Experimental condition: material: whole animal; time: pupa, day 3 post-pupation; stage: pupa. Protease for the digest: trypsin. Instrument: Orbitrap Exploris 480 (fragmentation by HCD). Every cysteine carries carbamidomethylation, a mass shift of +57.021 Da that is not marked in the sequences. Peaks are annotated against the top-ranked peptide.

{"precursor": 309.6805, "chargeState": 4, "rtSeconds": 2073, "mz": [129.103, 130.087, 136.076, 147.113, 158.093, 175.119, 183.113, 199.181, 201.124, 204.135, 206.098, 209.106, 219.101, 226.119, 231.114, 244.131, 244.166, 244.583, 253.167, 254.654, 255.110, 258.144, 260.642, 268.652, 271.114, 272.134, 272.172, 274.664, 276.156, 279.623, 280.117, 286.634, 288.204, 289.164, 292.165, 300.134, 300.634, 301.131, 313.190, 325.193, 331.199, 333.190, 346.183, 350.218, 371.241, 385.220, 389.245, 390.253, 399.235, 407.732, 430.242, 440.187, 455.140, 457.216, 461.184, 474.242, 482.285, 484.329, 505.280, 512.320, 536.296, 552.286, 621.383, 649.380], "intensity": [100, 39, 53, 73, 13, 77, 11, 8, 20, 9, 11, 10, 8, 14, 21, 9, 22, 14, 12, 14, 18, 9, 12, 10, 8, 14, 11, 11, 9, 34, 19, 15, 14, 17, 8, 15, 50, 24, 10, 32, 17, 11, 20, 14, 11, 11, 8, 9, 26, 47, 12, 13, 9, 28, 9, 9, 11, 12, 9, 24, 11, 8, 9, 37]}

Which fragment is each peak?
y1-NH3 158.09; y1 175.12; b2-NH3 253.17; y2-NH3 272.13; y2 289.16; b5++ 325.19; y3 346.18; a3 371.24; b3 399.24; y4-NH3 457.22; y4 474.24; a4 484.33; b4 512.32; int RELH 536.30; a5 621.38; b5 649.38

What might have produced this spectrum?
1) LRELHLQGNR, 99%

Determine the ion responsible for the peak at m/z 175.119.
Ion y1 is the peak at m/z 175.119: the last residue (R), charge 1+.